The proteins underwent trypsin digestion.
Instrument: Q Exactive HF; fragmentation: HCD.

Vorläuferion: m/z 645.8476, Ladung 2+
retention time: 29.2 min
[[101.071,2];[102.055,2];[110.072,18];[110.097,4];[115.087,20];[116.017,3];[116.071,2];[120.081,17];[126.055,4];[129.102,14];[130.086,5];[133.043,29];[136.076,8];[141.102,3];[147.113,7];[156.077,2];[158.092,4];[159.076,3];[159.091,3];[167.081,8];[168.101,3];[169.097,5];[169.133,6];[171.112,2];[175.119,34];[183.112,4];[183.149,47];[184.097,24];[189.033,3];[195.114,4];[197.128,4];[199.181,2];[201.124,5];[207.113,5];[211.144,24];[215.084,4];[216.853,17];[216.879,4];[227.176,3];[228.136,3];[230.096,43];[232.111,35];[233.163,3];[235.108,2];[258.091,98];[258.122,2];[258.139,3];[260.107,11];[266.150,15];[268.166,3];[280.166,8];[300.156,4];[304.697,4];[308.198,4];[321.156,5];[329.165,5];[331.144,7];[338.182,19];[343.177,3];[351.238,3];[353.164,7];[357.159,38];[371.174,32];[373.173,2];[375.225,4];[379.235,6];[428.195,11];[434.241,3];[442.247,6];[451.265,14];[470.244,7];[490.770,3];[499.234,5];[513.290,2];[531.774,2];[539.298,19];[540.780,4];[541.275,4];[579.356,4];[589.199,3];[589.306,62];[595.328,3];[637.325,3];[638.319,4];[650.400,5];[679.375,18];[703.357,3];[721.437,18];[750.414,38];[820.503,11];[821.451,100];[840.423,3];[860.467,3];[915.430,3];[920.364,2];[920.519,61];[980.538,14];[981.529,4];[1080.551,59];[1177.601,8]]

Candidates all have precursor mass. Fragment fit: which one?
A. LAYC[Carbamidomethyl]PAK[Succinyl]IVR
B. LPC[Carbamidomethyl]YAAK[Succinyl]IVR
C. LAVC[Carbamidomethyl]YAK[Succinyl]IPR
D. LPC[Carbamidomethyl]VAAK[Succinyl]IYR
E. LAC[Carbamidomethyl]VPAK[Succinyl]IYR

D, sequence LPC[Carbamidomethyl]VAAK[Succinyl]IYR. Matched b and y fragment ions: 3 for A, 9 for B, 3 for C, 16 for D and 9 for E.

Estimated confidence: 99%
Peak labels:
133.043,immonium C(cam)
136.076,immonium Y
158.092,y1-NH3+
171.112,int VA
175.119,y1+
183.149,a2+
211.144,b2+
230.096,int PC[Carbamidomethyl]-CO
232.111,int C[Carbamidomethyl]V-CO
258.091,int PC[Carbamidomethyl]
260.107,int C[Carbamidomethyl]V
300.156,int AK[Succinyl]
321.156,y2-NH3+
331.144,int C[Carbamidomethyl]VA
338.182,y2+
343.177,a3+
353.164,b3-H2O+
357.159,int PC[Carbamidomethyl]V
371.174,b3+
428.195,int PC[Carbamidomethyl]VA
434.241,y3-NH3+
442.247,a4+
451.265,y3+
470.244,b4+
499.234,int PC[Carbamidomethyl]VAA
540.780,y8++
541.275,b5+
589.306,y9++
679.375,y4+
750.414,y5+
821.451,y6+
840.423,b7+
920.519,y7+
1080.551,y8+
1177.601,y9+